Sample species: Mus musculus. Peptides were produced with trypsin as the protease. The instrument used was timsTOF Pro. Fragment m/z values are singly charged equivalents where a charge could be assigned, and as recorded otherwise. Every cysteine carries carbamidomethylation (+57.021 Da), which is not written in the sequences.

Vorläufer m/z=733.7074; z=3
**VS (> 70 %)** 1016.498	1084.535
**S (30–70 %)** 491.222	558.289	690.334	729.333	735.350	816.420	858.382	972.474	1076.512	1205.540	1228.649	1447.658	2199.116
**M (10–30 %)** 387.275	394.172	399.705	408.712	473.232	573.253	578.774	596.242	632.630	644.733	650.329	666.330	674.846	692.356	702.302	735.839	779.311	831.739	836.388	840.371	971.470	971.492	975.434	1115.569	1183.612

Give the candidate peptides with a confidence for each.
RQTETSLEAVLLETHPCSK, firm

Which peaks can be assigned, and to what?
394.172 (y(3)) | 491.222 (y(4)) | 729.333 (y(6)) | 858.382 (y(7)) | 971.470 (y(8)) | 1084.535 (y(9)) | 1183.612 (y(10)) | 692.356 (y(12)(2+)) | 816.420 (b(7)) | 408.712 (b(7)(2+)) | 473.232 (b(8)(2+)) | 1016.498 (b(9)) | 1115.569 (b(10)) | 558.289 (b(10)(2+)) | 1228.649 (b(11)) | 840.371 (y(7)-18) | 399.705 (b(7)-18(2+)) | 2199.116 (precursor)

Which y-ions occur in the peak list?
y3, y4, y6, y7, y8, y9, y10 and y12.

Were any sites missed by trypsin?
It contains 1, located after R1.

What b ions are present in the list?
b7, b8, b9, b10 and b11.